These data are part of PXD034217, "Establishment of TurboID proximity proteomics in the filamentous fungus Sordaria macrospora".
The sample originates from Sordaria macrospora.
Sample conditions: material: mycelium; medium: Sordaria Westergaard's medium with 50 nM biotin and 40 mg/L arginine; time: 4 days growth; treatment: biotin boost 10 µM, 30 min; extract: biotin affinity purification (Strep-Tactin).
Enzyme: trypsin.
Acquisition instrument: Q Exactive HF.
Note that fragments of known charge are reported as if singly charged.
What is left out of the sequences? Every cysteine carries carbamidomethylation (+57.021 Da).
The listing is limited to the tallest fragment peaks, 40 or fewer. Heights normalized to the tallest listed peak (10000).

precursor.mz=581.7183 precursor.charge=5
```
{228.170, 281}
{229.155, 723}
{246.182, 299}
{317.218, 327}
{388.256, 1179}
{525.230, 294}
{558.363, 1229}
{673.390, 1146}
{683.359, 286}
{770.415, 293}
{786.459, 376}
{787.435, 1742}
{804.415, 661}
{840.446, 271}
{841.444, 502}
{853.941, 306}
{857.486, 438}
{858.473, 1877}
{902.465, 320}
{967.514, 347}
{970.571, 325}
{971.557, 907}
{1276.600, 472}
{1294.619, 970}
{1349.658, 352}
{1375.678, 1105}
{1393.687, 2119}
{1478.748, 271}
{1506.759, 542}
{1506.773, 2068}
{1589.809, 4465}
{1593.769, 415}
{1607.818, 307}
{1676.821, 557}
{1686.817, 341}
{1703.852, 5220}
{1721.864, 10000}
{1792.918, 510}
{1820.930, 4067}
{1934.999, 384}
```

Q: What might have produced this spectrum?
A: VKDFVASHDGHTVITNVLIANN(deam)GIAAVK - very strong, 99%

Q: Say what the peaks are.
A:
| m/z | ion |
|---|---|
| 246.182 | y2 |
| 317.218 | y3 |
| 388.256 | y4 |
| 558.363 | y6 |
| 673.390 | y7 |
| 787.435 | y8 |
| 858.473 | y9 |
| 971.557 | y10 |
| 228.170 | b2 |
| 1294.619 | b12 |
| 1393.687 | b13 |
| 1506.773 | b14 |
| 1607.818 | b15 |
| 804.415 | b15 2+ |
| 1721.864 | b16 |
| 1820.930 | b17 |
| 967.514 | b18 2+ |
| 229.155 | y2-NH3 |
| 841.444 | y9-NH3 |
| 1276.600 | b12-H2O |
| 1375.678 | b13-H2O |
| 1589.809 | b15-H2O |
| 1703.852 | b16-H2O |
| 902.465 | b17-NH3 2+ |

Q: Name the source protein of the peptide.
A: Biotin carboxylase (SMACR_09567, A0A8S8ZG96), residues 39 to 66.

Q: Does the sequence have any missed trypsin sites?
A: The chain stayed uncut after K2, which makes 1.

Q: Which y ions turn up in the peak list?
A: y2, y3, y4, y6, y7, y8, y9 and y10.

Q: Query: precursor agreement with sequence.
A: By calculation the m/z is 581.7174, which means an error of +1.6 ppm.